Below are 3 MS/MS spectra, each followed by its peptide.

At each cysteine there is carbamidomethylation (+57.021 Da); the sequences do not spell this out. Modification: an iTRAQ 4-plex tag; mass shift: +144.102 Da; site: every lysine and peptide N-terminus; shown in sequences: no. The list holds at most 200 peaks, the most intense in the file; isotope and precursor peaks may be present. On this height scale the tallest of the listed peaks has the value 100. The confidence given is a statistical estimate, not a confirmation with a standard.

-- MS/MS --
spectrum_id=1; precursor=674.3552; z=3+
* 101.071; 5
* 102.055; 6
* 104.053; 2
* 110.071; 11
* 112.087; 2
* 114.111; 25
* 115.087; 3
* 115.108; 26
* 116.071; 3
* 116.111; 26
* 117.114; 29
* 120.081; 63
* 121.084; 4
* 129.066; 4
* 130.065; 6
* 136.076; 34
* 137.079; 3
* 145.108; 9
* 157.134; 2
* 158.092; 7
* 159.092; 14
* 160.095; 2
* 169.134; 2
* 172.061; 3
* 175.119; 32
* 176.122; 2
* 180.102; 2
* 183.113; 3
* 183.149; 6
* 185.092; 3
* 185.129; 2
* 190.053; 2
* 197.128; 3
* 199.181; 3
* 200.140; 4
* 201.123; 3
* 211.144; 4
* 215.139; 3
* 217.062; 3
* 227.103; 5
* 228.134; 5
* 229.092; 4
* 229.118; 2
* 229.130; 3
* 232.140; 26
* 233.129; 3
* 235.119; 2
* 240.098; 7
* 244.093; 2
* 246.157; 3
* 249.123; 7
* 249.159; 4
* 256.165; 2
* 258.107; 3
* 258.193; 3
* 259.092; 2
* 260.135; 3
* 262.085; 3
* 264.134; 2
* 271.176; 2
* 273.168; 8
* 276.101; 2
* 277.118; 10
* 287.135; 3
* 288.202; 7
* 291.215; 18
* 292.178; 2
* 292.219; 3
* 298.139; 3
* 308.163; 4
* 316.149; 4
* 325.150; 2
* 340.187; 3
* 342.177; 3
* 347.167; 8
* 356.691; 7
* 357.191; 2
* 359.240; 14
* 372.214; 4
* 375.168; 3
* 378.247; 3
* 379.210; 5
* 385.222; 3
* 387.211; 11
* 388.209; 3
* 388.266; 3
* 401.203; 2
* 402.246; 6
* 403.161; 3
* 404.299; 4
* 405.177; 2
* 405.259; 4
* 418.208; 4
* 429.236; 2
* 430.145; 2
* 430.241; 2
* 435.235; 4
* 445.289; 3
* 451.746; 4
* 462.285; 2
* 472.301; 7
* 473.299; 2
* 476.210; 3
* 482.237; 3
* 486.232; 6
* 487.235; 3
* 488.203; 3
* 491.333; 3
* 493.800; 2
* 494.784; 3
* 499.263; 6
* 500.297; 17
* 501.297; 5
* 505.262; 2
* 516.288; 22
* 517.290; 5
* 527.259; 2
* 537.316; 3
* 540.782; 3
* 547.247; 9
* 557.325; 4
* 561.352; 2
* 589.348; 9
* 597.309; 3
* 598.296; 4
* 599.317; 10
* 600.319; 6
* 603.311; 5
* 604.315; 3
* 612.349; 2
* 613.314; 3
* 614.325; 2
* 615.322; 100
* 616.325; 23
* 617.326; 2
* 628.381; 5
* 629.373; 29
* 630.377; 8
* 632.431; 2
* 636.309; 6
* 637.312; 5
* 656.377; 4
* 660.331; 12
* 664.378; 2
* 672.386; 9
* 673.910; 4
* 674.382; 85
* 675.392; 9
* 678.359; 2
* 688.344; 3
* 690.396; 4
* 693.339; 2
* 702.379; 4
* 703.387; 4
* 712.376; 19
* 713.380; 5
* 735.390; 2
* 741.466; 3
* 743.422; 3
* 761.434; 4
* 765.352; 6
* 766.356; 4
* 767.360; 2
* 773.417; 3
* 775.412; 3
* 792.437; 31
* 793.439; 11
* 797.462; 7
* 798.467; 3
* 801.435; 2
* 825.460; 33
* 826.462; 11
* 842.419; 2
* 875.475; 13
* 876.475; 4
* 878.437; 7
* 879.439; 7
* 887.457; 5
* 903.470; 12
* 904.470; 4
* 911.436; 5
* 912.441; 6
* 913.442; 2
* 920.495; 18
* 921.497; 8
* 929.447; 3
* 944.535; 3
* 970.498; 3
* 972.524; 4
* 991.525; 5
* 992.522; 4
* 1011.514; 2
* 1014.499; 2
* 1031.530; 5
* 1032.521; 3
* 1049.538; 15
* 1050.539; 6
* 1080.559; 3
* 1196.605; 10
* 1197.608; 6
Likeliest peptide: QNLDPLFEQYINNLR
How sure: 99%
Fragment ions: 175.119 (y1), 288.202 (y2), 402.246 (y3), 516.288 (y4), 629.373 (y5), 792.437 (y6), 920.495 (y7), 1049.538 (y8), 1196.605 (y9), 273.168 (b1), 387.211 (b2), 500.297 (b3), 615.322 (b4), 712.376 (b5), 825.460 (b6), 972.524 (b7), 158.092 (y1-NH3), 271.176 (y2-NH3), 385.222 (y3-NH3), 499.263 (y4-NH3), 612.349 (y5-NH3), 775.412 (y6-NH3), 388.209 (y6-NH3²⁺), 903.470 (y7-NH3), 1031.530 (y8-H2O), 597.309 (b4-H2O), 598.296 (b4-NH3), 472.301 (a3), 797.462 (a6), 944.535 (a7), 183.149 (int. PL-CO), 200.140 (int. NL-CO), 201.123 (int. LD-CO), 211.144 (int. PL), 228.134 (int. NL), 229.092 (int. NN), 229.118 (int. LD), 240.098 (int. EQ-H2O), 249.123 (int. FE-CO), 258.107 (int. EQ), 277.118 (int. FE), 342.177 (int. INN), 405.177 (int. FEQ), 101.071 (Q immonium), 102.055 (E immonium), 112.087 (R-NH3 immonium), 120.081 (F immonium), 136.076 (Y immonium), 145.108 (whole tag), 114.111 (tag reporter), 115.108 (tag reporter), 116.111 (tag reporter), 117.114 (tag reporter), 121.084 (F immonium 13C), 137.079 (Y immonium 13C), 176.122 (y1 13C), 501.297 (b3 13C), 517.290 (y4 13C), 616.325 (b4 13C), 617.326 (b4 13C2), 630.377 (y5 13C), 713.380 (b5 13C), 793.439 (y6 13C), 798.467 (a6 13C), 826.462 (b6 13C), 904.470 (y7-NH3 13C), 921.497 (y7 13C), 1050.539 (y8 13C), 1197.608 (y9 13C)

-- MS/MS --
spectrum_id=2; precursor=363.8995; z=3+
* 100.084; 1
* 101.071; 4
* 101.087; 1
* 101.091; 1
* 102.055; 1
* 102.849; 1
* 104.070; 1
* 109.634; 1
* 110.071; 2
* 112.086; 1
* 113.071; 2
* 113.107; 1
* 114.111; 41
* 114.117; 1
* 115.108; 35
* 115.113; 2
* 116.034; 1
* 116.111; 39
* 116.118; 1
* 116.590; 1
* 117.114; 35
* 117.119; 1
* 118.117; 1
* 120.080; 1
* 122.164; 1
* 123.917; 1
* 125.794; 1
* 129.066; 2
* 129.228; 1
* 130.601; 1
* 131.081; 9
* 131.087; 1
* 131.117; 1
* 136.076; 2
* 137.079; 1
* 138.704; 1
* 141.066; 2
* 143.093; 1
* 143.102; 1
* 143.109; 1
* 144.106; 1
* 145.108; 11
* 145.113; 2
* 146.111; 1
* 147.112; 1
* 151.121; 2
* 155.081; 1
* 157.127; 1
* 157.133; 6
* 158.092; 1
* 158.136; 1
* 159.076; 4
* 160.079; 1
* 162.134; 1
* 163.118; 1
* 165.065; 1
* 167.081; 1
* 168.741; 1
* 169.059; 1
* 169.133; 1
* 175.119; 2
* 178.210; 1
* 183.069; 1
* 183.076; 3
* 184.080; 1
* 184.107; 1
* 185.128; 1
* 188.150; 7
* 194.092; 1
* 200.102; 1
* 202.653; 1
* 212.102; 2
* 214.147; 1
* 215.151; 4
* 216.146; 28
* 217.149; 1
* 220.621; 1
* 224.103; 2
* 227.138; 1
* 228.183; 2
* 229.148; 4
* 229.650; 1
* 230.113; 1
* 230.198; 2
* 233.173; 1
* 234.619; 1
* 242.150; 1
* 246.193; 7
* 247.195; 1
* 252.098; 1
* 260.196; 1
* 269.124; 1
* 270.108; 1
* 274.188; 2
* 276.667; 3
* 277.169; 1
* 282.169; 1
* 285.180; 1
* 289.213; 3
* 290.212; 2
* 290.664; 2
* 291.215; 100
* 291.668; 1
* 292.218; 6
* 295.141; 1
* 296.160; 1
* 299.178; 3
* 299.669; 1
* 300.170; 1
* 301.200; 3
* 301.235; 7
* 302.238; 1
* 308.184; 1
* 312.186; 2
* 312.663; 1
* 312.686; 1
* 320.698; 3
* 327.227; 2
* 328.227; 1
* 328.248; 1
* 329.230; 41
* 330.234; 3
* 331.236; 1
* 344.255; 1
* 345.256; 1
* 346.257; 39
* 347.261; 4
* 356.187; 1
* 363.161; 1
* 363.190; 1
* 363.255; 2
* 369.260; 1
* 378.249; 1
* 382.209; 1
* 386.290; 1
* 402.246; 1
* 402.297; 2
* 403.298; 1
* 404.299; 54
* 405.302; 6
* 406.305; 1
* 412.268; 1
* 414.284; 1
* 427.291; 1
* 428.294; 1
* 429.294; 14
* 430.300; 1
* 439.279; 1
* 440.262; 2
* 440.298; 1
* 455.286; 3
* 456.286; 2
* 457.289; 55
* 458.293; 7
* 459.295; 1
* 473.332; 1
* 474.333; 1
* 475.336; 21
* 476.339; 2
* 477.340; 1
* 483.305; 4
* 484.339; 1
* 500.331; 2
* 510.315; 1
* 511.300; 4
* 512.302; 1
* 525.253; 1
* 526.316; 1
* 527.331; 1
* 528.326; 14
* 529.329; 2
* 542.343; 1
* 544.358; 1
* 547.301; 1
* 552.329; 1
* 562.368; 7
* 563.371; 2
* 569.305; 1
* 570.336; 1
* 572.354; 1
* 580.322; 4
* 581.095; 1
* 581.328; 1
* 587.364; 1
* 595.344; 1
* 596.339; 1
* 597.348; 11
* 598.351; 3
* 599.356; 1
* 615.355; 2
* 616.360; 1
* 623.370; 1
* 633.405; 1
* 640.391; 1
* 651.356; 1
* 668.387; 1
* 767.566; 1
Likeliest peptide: ALQASALK
How sure: 99%
Fragment ions: 291.215 (y1), 404.299 (y2), 202.653 (y2²⁺), 475.336 (y3), 562.368 (y4), 633.405 (y5), 216.146 (b1), 329.230 (b2), 457.289 (b3), 528.326 (b4), 615.355 (b5), 274.188 (y1-NH3), 386.290 (y2-H2O), 544.358 (y4-H2O), 439.279 (b3-H2O), 440.262 (b3-NH3), 510.315 (b4-H2O), 511.300 (b4-NH3), 597.348 (b5-H2O), 668.387 (b6-H2O), 188.150 (a1), 301.235 (a2), 429.294 (a3), 500.331 (a4), 587.364 (a5), 131.081 (int. AS-CO), 141.066 (int. AS-H2O), 157.133 (int. AL-CO), 159.076 (int. AS), 185.128 (int. AL), 200.102 (int. QA), 212.102 (int. ASA-H2O), 230.113 (int. ASA), 242.150 (int. LQ), 101.071 (Q immonium), 145.108 (whole tag), 114.111 (tag reporter), 114.117 (tag reporter), 115.108 (tag reporter), 115.113 (tag reporter), 116.111 (tag reporter), 116.118 (tag reporter), 117.114 (tag reporter), 117.119 (tag reporter), 118.117 (tag reporter 13C), 146.111 (whole tag 13C), 158.136 (int. AL-CO 13C), 160.079 (int. AS 13C), 217.149 (b1 13C), 292.218 (y1 13C), 302.238 (a2 13C), 330.234 (b2 13C), 331.236 (b2 13C2), 405.302 (y2 13C), 406.305 (y2 13C2), 430.300 (a3 13C), 458.293 (b3 13C), 459.295 (b3 13C2), 476.339 (y3 13C), 477.340 (y3 13C2), 512.302 (b4-NH3 13C), 529.329 (b4 13C), 563.371 (y4 13C), 598.351 (b5-H2O 13C), 599.356 (b5-H2O 13C2), 616.360 (b5 13C)

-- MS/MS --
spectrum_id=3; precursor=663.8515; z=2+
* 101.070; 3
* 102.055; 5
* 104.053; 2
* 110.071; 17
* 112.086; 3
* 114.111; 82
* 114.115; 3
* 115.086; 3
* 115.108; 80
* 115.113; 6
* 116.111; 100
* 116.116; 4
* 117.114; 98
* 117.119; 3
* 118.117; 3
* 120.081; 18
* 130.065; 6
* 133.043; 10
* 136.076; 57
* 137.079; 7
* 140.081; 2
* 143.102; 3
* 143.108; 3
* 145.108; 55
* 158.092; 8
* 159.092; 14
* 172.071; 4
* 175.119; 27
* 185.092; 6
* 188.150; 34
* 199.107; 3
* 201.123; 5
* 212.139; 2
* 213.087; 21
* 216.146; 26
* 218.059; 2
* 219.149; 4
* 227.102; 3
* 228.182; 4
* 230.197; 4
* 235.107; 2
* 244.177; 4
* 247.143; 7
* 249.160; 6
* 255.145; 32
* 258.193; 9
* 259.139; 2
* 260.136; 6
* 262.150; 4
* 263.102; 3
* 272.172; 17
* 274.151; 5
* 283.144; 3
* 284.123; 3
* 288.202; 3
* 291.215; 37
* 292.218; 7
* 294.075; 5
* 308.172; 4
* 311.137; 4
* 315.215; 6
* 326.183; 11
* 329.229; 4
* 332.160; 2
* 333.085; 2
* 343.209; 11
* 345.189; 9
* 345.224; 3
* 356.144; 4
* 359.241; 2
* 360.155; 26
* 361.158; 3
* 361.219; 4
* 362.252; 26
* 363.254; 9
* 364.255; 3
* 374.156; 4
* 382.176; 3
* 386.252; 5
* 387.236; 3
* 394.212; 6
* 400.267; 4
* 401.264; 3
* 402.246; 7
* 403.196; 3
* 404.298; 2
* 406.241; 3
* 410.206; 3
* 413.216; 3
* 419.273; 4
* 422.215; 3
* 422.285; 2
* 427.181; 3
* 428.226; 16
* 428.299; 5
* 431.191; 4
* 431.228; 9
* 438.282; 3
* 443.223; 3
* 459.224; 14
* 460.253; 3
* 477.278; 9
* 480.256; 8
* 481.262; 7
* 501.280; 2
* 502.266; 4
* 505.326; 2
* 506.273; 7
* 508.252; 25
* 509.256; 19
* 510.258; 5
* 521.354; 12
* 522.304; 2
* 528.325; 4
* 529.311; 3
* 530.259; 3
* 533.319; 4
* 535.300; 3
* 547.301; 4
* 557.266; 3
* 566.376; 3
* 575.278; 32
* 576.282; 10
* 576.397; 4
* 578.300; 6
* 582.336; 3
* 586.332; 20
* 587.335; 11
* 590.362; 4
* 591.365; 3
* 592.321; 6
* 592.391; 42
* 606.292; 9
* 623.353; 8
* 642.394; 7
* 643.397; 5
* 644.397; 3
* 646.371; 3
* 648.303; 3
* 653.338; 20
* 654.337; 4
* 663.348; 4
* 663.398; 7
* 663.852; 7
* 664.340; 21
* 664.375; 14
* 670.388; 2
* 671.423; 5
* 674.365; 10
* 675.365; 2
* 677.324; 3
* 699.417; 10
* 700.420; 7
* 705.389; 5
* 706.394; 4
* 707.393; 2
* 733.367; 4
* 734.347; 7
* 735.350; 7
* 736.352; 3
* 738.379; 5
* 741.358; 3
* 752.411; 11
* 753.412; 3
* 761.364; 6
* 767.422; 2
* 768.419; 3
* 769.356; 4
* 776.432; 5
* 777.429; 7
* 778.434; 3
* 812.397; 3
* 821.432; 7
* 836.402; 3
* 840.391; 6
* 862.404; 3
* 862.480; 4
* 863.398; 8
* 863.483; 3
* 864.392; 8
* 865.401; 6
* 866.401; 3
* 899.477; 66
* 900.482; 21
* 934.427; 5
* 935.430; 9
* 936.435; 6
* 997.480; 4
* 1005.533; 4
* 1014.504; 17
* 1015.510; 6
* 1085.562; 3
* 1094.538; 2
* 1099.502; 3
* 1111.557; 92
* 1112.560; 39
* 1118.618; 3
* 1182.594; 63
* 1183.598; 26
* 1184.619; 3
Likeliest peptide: APDFVFYAPR
How sure: 99%
Fragment ions: 175.119 (y1), 272.172 (y2), 343.209 (y3), 506.273 (y4), 653.338 (y5), 752.411 (y6), 899.477 (y7), 1014.504 (y8), 1111.557 (y9), 216.146 (b1), 428.226 (b3), 674.365 (b5), 821.432 (b6), 158.092 (y1-NH3), 255.145 (y2-NH3), 326.183 (y3-NH3), 997.480 (y8-NH3), 1094.538 (y9-NH3), 188.150 (a1), 646.371 (a5), 663.852 (p²⁺), 332.160 (int. YAP), 360.155 (int. PDF), 382.176 (int. FYA), 394.212 (int. FVF), 410.206 (int. VFY), 459.224 (int. PDFV), 606.292 (int. PDFVF), 769.356 (int. PDFVFY), 112.086 (R-NH3 immonium), 120.081 (F immonium), 136.076 (Y immonium), 145.108 (whole tag), 114.111 (tag reporter), 114.115 (tag reporter), 115.108 (tag reporter), 115.113 (tag reporter), 116.111 (tag reporter), 116.116 (tag reporter), 117.114 (tag reporter), 117.119 (tag reporter), 118.117 (tag reporter 13C), 137.079 (Y immonium 13C), 361.158 (int. PDF 13C), 654.337 (y5 13C), 675.365 (b5 13C), 753.412 (y6 13C), 900.482 (y7 13C), 1015.510 (y8 13C), 1112.560 (y9 13C)

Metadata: Source species: Mus musculus. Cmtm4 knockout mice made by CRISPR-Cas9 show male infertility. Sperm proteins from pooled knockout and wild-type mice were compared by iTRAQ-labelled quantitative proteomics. Experimental condition: material: sperm; itraq mix: Cmtm4 knockout and wild type. Digestion of the proteins employed trypsin. Instrument: Q Exactive.